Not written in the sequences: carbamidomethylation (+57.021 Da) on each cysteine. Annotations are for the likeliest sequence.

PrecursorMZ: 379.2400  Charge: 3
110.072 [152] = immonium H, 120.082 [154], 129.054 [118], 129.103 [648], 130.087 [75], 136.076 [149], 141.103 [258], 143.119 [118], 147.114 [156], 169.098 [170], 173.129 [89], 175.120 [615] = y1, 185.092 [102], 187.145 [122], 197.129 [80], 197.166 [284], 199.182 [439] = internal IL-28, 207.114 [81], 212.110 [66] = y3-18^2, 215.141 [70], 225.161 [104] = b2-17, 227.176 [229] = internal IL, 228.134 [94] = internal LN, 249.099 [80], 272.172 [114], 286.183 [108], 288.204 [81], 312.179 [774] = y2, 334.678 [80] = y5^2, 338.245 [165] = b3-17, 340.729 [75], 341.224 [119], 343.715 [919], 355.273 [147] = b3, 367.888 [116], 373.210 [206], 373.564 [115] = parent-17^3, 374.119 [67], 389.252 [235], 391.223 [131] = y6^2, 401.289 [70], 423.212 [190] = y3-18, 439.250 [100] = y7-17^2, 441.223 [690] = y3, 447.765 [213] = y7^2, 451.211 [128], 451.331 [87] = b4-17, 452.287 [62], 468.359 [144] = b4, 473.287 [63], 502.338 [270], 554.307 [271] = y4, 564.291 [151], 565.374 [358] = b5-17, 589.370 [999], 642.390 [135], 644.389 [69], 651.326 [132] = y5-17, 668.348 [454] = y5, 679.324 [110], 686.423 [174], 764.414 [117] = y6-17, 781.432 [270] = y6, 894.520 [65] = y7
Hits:
* KILLNIEHR, probability 99%
Modified residues: none; Calculated monoisotopic mass: 1134.6873 Da; Error: +9.5 ppm; Backbone bonds with an ion: 7 of 8; Protein match: Serine/threonine-protein kinase mTOR (MTOR, P42345); Taxon: Homo sapiens

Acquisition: Derived from Homo sapiens. Enzyme used for proteolysis: trypsin. Which fragmentation method? HCD.